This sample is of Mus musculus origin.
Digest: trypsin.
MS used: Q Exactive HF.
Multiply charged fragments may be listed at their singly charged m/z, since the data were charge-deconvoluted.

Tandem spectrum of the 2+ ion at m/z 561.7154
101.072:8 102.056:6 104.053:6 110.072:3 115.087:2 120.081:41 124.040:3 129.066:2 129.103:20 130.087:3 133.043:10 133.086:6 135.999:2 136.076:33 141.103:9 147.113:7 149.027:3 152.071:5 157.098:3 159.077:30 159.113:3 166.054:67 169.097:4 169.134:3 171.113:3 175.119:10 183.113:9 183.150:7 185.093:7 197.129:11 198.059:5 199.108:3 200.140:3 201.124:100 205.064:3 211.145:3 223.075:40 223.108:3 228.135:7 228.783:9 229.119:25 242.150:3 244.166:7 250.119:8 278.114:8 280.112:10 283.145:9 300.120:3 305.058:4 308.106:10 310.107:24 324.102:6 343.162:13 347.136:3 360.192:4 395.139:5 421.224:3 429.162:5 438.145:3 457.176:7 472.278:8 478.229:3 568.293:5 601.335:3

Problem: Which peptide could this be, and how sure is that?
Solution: {"DLNYC(cam)FSGM(ox)": "99%"}

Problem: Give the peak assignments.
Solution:
mz,ion
201.124,a2
166.054,y1
120.081,Imm-F
223.075,y2
136.076,Imm-Y
159.077,y2-64
229.119,b2
310.107,y3
343.162,b3
133.043,Imm-C(cam)
308.106,int(C(cam)F)
280.112,int(C(cam)F-28)
278.114,int(NY)
250.119,int(NY-28)
457.176,y4
228.135,int(LN)
324.102,int(YC(cam))
102.056,y1-64
104.053,Imm-M
395.139,int(C(cam)FS)
200.140,int(LN-28)
438.145,int(NYC(cam))
205.064,y2-18

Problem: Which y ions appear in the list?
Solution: y1, y2, y3 and y4.

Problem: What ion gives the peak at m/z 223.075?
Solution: m/z 223.075 is labelled y2, which refers to the last 2 residues (GM), charge 1+.